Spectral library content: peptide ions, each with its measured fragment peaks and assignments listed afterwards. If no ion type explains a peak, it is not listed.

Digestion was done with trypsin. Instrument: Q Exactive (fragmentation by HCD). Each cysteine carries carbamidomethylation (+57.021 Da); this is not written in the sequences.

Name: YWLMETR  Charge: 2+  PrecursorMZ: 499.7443
pico 74.061 intens. 31 <imm. T> / pico 84.045 intens. 79 <imm. E-18> / pico 86.097 intens. 651 <imm. L/I> / pico 102.056 intens. 78 <imm. E> / pico 112.088 intens. 40 <imm. R-17> / pico 136.076 intens. 999 <imm. Y> / pico 158.093 intens. 56 <y1-17> / pico 159.092 intens. 159 <imm. W> /
pico 175.119 intens. 181 <y1> / pico 217.137 intens. 41 <internal LM-28> / pico 245.132 intens. 48 <internal LM> / pico 259.140 intens. 82 <y2-17> / pico 276.167 intens. 283 <y2> / pico 322.155 intens. 307 <a2> / pico 350.151 intens. 116 <b2> / pico 405.211 intens. 53 <y3> /
pico 536.250 intens. 183 <y4> / pico 649.335 intens. 469 <y5> / pico 835.415 intens. 100 <y6>
Reliability: near certain

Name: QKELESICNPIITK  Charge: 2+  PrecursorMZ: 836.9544
pico 129.103 intens. 999 <y1-18> / pico 130.087 intens. 145 <y1-17> / pico 133.043 intens. 78 <imm. C(cam)> / pico 147.113 intens. 269 <y1> / pico 173.129 intens. 65 <internal SI-28> / pico 183.150 intens. 235 <internal PI-28> / pico 197.129 intens. 73 <internal IT-18> / pico 201.124 intens. 76 <internal SI> /
pico 211.144 intens. 164 <internal PI> / pico 215.139 intens. 106 <internal IT> / pico 230.150 intens. 113 <y2-18> / pico 239.151 intens. 599 <b2-18> / pico 240.135 intens. 550 <b2-17> / pico 243.135 intens. 80 <internal EL> / pico 248.161 intens. 560 <y2> / pico 257.161 intens. 77 <b2> /
pico 275.081 intens. 172 <internal CN> / pico 324.228 intens. 101 <internal PII> / pico 325.187 intens. 87 <internal NPI> / pico 361.245 intens. 295 <y3> / pico 368.194 intens. 95 <b3-18> / pico 369.177 intens. 282 <b3-17> / pico 386.204 intens. 271 <b3> / pico 475.197 intens. 64 <internal SICN> /
pico 482.260 intens. 108 <b4-17> / pico 485.219 intens. 135 <internal ICNP> / pico 542.760 intens. 102 <b9-18^2> / pico 571.382 intens. 481 <y5> / pico 591.284 intens. 73 <b10-18^2> / pico 610.321 intens. 80 <b5-18> / pico 685.425 intens. 108 <y6> / pico 810.436 intens. 91 <b7-18> /
pico 811.424 intens. 64 <b7-17> / pico 827.943 intens. 110 <parent-18^2> / pico 828.447 intens. 125 <b7> / pico 845.457 intens. 250 <y7> / pico 1045.572 intens. 309 <y9> / pico 1084.511 intens. 159 <b9-18> / pico 1085.500 intens. 179 <b9-17> / pico 1102.520 intens. 74 <b9> /
pico 1174.615 intens. 217 <y10> / pico 1287.700 intens. 151 <y11> / pico 1294.649 intens. 72 <b11-18> / pico 1416.745 intens. 159 <y12>
Reliability: near certain